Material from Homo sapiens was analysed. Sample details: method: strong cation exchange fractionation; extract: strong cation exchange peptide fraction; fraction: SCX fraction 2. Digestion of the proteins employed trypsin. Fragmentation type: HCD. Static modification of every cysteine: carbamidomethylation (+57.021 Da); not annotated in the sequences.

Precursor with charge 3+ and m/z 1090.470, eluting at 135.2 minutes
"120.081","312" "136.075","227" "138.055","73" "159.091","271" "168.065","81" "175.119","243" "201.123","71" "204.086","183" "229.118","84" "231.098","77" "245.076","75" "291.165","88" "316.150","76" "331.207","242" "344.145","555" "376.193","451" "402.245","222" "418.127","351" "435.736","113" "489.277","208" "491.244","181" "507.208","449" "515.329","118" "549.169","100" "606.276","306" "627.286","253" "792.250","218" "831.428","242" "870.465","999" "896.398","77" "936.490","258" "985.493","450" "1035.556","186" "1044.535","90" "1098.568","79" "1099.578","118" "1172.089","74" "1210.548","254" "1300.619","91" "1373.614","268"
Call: DDIYVSDVEDDGDDTSLDSDLDPEELAGVR (confidence 90%)
Backbone bonds with an ion: 10 of 29; Species: Homo sapiens; Neutral mass: 3268.388 Da; Order taken from the database: D1-I3, S6-D20, P23-E25, G28-V29
Explained peaks: y8 = 870.465 | b3 = 344.145 | y9 = 985.493 | b4 = 507.208 | b5 = 606.276 | y1 = 175.119 | y3 = 331.207 | imm Y = 136.075 | y4 = 402.245 | y5 = 515.329 | y8++ = 435.736 | internal DI = 229.118 | y10 = 1098.568 | a3 = 316.150 | internal ED = 245.076 | internal SL = 201.123